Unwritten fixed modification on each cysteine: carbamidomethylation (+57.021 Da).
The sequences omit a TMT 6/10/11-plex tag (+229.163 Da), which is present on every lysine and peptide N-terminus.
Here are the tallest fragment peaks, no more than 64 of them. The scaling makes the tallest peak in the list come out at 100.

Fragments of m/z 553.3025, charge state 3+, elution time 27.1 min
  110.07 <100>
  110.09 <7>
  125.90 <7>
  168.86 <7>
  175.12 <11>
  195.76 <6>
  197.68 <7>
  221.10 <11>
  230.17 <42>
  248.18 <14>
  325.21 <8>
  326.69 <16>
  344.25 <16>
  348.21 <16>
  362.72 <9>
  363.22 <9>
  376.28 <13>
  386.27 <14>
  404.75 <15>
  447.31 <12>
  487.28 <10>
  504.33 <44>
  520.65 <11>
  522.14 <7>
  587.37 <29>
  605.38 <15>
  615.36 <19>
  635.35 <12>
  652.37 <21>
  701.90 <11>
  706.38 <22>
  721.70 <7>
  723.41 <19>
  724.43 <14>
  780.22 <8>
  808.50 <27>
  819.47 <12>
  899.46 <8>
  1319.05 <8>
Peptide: RHEAIHT[Phospho]GAK (near certain)
PTMs: phosphorylation on T7; Elemental formula: C63[13C]8H119N20[15N]2O21P; Calculated monoisotopic mass: 1656.8867 Da; Mass error: -0.6 ppm; Intensity explained: 62%; Source protein: Myc-associated zinc finger protein (MAZ, P56270); Organism: Homo sapiens; Precursor neutral mass: 1656.886 Da; Stretches of unproven order: H2-E3, I5-H6
Peak identities: y_1 at 376.28, y_2 at 447.31, y_3 at 504.33, b_1 at 386.27, b_3 at 652.37, b_3(2+) at 326.69, b_4 at 723.41, b_6(2+) at 487.28, y_4-H3PO4 at 587.37, y_5-H3PO4 at 724.43, y_5-H3PO4(2+) at 362.72, b_3-NH3 at 635.35, b_4-NH3 at 706.38, b_5-NH3 at 819.47, p-H3PO4(3+) at 520.65, imm. H at 110.07, intact tag at 230.17

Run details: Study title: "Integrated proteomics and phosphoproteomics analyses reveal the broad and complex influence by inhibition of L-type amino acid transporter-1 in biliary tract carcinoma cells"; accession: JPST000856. Species of origin: Homo sapiens. Recorded for this sample: strain: KKU-100; material: biliary tract cancer cells; extract: IMAC phosphopeptide enrichment. Proteolysis: trypsin. The instrument was Q Exactive.